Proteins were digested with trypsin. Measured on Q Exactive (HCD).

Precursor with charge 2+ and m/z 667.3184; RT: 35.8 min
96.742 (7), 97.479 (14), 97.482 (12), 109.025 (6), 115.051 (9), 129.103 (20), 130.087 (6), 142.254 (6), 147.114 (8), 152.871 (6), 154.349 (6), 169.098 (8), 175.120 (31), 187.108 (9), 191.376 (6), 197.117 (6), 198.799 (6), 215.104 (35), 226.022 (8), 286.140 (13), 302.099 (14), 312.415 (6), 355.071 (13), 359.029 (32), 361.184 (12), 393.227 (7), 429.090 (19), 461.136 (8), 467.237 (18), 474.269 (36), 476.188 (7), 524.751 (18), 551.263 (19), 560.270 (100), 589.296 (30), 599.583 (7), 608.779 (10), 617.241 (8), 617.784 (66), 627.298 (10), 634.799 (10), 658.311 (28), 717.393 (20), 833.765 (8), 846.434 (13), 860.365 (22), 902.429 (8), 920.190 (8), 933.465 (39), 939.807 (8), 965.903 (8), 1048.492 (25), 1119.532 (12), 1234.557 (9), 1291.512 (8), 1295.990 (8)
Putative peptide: VDADSEKDLGER
Certainty: 0.99
PTMs: none
Molecular formula: C53H88N16O24
Calculated mass: 1332.6157 Da
Precursor mass error: +4.9 ppm
Backbone bonds with an ion: 10 of 11
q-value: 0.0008
Residues whose order the peaks leave open: G10-E11
Explained peaks:
175.120: y1
361.184: y3
474.269: y4
589.296: y5
717.393: y6
846.434: y7
933.465: y8
467.237: y8(2+)
1048.492: y9
524.751: y9(2+)
1119.532: y10
560.270: y10(2+)
1234.557: y11
617.784: y11(2+)
215.104: b2
286.140: b3
617.241: b6
860.365: b8
551.263: y10-H2O(2+)
608.779: y11-H2O(2+)
187.108: a2
658.311: precursor-H2O(2+)
302.099: internal-DAD